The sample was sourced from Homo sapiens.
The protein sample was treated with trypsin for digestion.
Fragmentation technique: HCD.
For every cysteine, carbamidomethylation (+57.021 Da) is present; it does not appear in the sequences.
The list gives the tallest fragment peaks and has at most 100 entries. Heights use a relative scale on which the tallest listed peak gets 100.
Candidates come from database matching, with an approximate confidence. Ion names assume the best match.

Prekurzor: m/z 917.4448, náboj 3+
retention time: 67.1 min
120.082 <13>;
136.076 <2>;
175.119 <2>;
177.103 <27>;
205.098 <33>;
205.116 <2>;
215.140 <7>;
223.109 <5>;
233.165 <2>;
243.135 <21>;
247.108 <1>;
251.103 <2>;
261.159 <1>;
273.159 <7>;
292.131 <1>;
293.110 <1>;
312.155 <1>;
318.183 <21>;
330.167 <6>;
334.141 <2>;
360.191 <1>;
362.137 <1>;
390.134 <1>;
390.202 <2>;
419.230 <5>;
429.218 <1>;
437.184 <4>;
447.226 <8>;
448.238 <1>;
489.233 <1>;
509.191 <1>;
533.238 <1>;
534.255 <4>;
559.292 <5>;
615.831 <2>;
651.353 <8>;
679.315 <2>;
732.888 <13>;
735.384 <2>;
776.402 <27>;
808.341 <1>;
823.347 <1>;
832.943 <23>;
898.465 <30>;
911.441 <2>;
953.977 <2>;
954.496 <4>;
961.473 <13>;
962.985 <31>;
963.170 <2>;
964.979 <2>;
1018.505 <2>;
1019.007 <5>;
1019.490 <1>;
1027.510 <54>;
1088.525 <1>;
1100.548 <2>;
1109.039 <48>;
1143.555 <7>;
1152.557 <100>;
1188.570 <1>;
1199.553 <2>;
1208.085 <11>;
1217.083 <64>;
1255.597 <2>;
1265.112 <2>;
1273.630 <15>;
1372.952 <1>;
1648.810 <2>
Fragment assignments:
* 120.082 = imm. F
* 136.076 = imm. Y
* 175.119 = y(1)
* 177.103 = a(2)
* 205.098 = b(2)
* 215.140 = int. LE-CO
* 223.109 = int. SY-CO
* 233.165 = int. FL-CO
* 243.135 = int. LE
* 251.103 = int. SY
* 261.159 = int. FL
* 312.155 = int. LES-H2O
* 318.183 = b(3)
* 330.167 = int. LES
* 360.191 = y(3)-NH3
* 390.134 = int. EEM
* 390.202 = int. FLE
* 419.230 = a(4)
* 429.218 = b(4)-H2O
* 447.226 = b(4)
* 509.191 = int. ESYE
* 534.255 = b(5)
* 559.292 = y(9)^2
* 615.831 = y(10)^2
* 651.353 = y(11)^2
* 679.315 = b(6)-H2O
* 732.888 = y(12)^2
* 735.384 = y(6)
* 776.402 = y(13)^2
* 832.943 = y(14)^2
* 898.465 = y(15)^2
* 911.441 = parent-H2O^3
* 953.977 = y(16)-H2O^2
* 961.473 = y(8)
* 962.985 = y(16)^2
* 1018.505 = y(17)-H2O^2
* 1019.007 = y(17)-NH3^2
* 1027.510 = y(17)^2
* 1100.548 = y(9)-NH3
* 1109.039 = y(18)^2
* 1143.555 = y(19)-H2O^2
* 1152.557 = y(19)^2
* 1208.085 = y(20)-H2O^2
* 1217.083 = y(20)^2
* 1265.112 = y(21)-NH3^2
* 1273.630 = y(21)^2
Proposed sequence: GFLESYEEMLSYALRPETWATTR
Confidence: almost certain, 99%
Alternatives: nothing close
Chemical formula: C124H184N30O39S
Error: +2.5 ppm
Precursor neutral mass: 2749.313 Da
Order not shown by the fragments: G1-F2, P16-E17, T18-T22